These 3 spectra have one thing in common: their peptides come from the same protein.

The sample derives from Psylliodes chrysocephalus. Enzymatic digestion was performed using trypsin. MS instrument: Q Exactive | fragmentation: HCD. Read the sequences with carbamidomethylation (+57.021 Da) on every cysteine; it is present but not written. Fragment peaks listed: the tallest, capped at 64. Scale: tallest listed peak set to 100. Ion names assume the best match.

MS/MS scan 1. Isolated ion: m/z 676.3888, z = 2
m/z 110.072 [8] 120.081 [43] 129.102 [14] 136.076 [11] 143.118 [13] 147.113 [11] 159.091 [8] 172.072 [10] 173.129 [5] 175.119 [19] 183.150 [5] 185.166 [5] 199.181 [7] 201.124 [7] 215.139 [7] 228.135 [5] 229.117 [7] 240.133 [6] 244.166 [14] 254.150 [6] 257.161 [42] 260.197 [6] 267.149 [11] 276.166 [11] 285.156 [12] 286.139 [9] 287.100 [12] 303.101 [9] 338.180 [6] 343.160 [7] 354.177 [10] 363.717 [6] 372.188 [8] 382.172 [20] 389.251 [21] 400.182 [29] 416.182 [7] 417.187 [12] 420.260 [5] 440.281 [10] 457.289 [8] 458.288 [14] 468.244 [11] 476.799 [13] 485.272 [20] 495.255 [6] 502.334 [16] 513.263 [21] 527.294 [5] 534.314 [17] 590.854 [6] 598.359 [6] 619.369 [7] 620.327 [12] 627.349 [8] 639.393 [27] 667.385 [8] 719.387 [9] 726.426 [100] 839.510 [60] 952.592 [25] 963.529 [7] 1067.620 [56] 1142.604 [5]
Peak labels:
mz,ion
175.119,y(1)+ +R
276.166,y(2)+ +T
389.251,y(3)+ +I
502.334,y(4)+ +I
639.393,y(5)+ +H
726.426,y(6)+ +S
363.717,y(6)++
839.510,y(7)+ +I
420.260,y(7)++
952.592,y(8)+ +L
476.799,y(8)++
1067.620,y(9)+ +D
534.314,y(9)++
590.854,y(10)++ +I
619.369,y(11)++ +G
172.072,b(3)+ +GGG
285.156,b(4)+ +I
400.182,b(5)+ +D
513.263,b(6)+ +L
963.529,b(10)+
267.149,b(4)-H2O+
382.172,b(5)-H2O+
495.255,b(6)-H2O+
257.161,a(4)+
372.188,a(5)+
485.272,a(6)+
667.385,precursor-H2O++
173.129,int. IS-CO
201.124,int. IS
215.139,int. IT
228.135,int. GGI
229.117,int. ID
286.139,int. GID
338.180,int. ISH
343.160,int. GGID
110.072,immonium H
Call: GGGIDLISHIITR (near certain)

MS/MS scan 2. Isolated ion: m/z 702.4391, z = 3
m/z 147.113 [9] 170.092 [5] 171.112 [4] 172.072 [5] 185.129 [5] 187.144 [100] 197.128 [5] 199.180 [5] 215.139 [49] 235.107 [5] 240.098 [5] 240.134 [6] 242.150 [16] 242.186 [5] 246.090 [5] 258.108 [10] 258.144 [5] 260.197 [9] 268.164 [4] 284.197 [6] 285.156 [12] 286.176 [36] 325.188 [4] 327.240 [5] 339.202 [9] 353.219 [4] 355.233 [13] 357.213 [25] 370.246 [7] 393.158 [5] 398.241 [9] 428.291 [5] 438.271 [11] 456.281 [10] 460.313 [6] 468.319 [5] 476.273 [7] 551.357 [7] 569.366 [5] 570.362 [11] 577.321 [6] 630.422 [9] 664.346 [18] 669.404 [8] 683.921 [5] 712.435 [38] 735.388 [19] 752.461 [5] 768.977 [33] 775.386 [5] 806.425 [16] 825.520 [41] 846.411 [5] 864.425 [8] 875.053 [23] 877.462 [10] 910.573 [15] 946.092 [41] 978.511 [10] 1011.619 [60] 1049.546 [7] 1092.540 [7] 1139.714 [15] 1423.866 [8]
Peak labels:
mz,ion
147.113,y(1)+ +K
260.197,y(2)+ +I
187.144,y(3)++ +L
460.313,y(4)+ +S
630.422,y(6)+ +GL
1011.619,y(10)+
1139.714,y(11)+ +K
570.362,y(11)++
683.921,y(13)++ +NI
1423.866,y(14)+ +G
712.435,y(14)++
768.977,y(15)++ +L
825.520,y(16)++ +L
875.053,y(17)++ +V
910.573,y(18)++ +A
946.092,y(19)++ +A
215.139,b(2)+ +TL
286.176,b(3)+ +A
357.213,b(4)+ +A
456.281,b(5)+ +V
569.366,b(6)+ +L
242.186,y(2)-H2O+
197.128,b(2)-H2O+
268.164,b(3)-H2O+
339.202,b(4)-H2O+
438.271,b(5)-H2O+
551.357,b(6)-H2O+
171.112,int. AV
172.072,int. GN
185.129,int. LA
242.150,int. AAV
284.197,int. AVL
285.156,int. LGN
355.233,int. LAAV
398.241,int. LLGN
Call: TLAAVLLGNIKPNAVGLSLIK (near certain)
Likely co-fragmented peptide: EKLCYVALDFEQEMATAAASTSLEK (4+), giving b(2)+ 258.144, y(4)+ 476.273, y(5)+ 577.321, y(6)+ 664.346, y(7)+ 735.388, y(8)+ 806.425, b(7)+ 864.425, y(9)+ 877.462, y(10)+ 978.511, y(11)+ 1049.546, b(9)+ 1092.540

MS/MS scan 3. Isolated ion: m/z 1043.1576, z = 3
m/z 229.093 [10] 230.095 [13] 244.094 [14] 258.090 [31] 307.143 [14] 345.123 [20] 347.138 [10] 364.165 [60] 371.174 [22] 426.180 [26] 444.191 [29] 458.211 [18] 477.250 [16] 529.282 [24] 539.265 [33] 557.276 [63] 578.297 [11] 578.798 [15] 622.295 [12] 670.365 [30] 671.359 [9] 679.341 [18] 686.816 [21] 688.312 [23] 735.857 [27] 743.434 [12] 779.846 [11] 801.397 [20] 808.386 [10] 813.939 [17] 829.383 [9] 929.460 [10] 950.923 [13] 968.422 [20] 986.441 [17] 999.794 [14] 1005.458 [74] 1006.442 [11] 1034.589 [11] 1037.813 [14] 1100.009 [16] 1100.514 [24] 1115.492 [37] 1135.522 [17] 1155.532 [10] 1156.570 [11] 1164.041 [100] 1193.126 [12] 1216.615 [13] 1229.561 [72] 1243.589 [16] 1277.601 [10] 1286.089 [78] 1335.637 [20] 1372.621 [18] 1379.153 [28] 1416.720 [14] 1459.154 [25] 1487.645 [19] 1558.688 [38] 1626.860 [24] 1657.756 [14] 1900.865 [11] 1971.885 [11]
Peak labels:
mz,ion
307.143,y(2)+ +CK
364.165,y(3)+ +G
477.250,y(4)+ +I
578.297,y(5)+ +T
679.341,y(6)+ +T
808.386,y(7)+ +E
968.422,y(8)+ +C
1115.492,y(9)+ +F
1243.589,y(10)+ +K
622.295,y(10)++
1372.621,y(11)+ +E
686.816,y(11)++
1487.645,y(12)+ +D
1558.688,y(13)+ +A
779.846,y(13)++
1657.756,y(14)+ +V
829.383,y(14)++
1900.865,y(16)+ +NE
950.923,y(16)++
1971.885,y(17)+ +A
986.441,y(17)++
1100.009,y(19)++ +NL
1135.522,y(20)++ +A
1164.041,y(21)++ +G
1229.561,y(22)++ +M
1286.089,y(23)++ +L
1335.637,y(24)++ +V
1379.153,y(25)++ +S
1459.154,y(26)++ +C
1005.458,y(27)+++ +P
371.174,b(3)+ +IPC
458.211,b(4)+ +S
557.276,b(5)+ +V
670.365,b(6)+ +L
801.397,b(7)+ +M
929.460,b(9)+ +GA
1156.570,b(11)+ +NL
347.138,y(3)-NH3+
1155.532,y(21)-NH3++
1277.601,y(23)-NH3++
539.265,b(5)-H2O+
529.282,a(5)+
230.095,int. PC-CO
244.094,int. NE
258.090,int. PC
345.123,int. PCS
444.191,int. PCSV
688.312,int. PCSVLM
1100.514,y(19)++ 13C
Call: IPCSVLMGANLANEVADEKFCETTIGCK (near certain)

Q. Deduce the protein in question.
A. Glycerol-3-phosphate dehydrogenase [NAD(+)] (PSYICH_LOCUS12069, A0A9P0GG49).

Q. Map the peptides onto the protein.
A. TLAAVLLGNIKPNAVGLSLIK (170-190), GGGIDLISHIITR (197-209), IPCSVLMGANLANEVADEKFCETTIGCK (213-240).

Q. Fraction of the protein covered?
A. 62 of the 438 residues, or 14%.